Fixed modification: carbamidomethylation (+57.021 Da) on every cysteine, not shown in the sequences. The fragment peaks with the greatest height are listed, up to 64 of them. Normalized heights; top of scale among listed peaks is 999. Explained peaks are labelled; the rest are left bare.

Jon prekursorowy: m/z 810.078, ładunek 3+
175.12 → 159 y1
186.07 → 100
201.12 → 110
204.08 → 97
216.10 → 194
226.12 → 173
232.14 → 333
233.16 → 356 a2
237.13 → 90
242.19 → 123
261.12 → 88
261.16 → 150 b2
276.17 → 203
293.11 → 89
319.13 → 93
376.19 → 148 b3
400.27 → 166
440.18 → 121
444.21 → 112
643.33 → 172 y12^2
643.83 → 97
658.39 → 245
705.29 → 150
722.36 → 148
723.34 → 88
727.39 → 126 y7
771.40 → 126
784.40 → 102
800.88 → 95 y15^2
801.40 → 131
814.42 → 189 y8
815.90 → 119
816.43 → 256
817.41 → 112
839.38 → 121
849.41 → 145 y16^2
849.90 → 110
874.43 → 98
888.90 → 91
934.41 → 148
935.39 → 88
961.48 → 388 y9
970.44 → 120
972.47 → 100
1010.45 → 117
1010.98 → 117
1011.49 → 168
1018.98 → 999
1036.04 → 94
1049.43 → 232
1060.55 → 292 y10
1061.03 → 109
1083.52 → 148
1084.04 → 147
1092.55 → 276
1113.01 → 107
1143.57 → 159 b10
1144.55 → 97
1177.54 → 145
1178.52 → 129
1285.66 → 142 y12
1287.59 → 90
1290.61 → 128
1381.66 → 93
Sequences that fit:
1. IFDLNKPEADPQVFSGHTSGIR	0.90
Mods: none; Elemental formula: C108H166N30O34; Theoretical neutral mass: 2427.2183 Da; Bonds covered: 10 of 21; Protein: Serine-threonine kinase receptor-associated protein (100118098, A0A7M7G1Q3); Residues: 127-148; Neutral mass: 2427.212 Da; Order taken from the database: I1-F2, L4-K6, E8-D10, P11-Q12, G16-I21

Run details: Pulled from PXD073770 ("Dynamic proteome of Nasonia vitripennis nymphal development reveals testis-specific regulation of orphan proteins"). Taxon: Nasonia vitripennis. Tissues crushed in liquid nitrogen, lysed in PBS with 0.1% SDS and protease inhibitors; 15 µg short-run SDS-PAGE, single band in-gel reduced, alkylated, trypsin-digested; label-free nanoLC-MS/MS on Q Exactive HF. Proteins were proteolysed with trypsin. The instrument was Q Exactive HF.